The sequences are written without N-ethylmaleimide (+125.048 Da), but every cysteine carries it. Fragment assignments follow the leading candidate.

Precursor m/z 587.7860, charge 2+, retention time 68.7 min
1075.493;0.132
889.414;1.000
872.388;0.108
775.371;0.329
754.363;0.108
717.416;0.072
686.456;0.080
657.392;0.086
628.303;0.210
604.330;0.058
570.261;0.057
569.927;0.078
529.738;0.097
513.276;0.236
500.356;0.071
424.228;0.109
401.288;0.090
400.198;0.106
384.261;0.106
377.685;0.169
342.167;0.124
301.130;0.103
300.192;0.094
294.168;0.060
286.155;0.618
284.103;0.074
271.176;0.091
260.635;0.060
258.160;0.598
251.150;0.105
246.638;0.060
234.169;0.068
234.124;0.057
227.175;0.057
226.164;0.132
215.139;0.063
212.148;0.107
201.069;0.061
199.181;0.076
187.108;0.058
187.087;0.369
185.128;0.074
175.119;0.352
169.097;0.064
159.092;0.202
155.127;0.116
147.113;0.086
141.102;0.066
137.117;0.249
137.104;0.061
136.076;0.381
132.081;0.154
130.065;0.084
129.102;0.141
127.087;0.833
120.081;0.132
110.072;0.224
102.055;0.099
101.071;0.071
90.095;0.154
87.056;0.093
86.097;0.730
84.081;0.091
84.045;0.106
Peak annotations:
155.127 → y1 +K(+8.01)
226.164 → y2 +A
513.276 → y5 +GTE
628.303 → y6 +D
775.371 → y7 +F
889.414 → y8 +N
1075.493 → y9 +W
286.155 → b2 +VW
400.198 → b3 +N
137.117 → y1-18
872.388 → y8-17
529.738 → y9-17^2
258.160 → a2
84.045 → immonium E-18
87.056 → immonium N
102.055 → immonium E
120.081 → immonium F
159.092 → immonium W
Best candidate: VWNFDGTEAK(+8.01)
Estimated probability: 99%
Elemental formula: C47[13C]6H75N11[15N]2O17
Theoretical neutral mass: 1173.5546 Da
Precursor error: +2.4 ppm
Share of listed intensity explained: 42%
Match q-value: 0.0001
Protein's organism: Drosophila melanogaster
Measured neutral mass: 1173.557 Da

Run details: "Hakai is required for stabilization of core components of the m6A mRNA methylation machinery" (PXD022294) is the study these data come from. Sample organism: Drosophila melanogaster. Experimental condition: strain: S2R+; material: cells; silac mix: Hakai knockdown (heavy) vs lacZ control knockdown (light), forward. The enzyme used for digestion was trypsin. Mass spectrometer Q Exactive Plus, fragmentation HCD.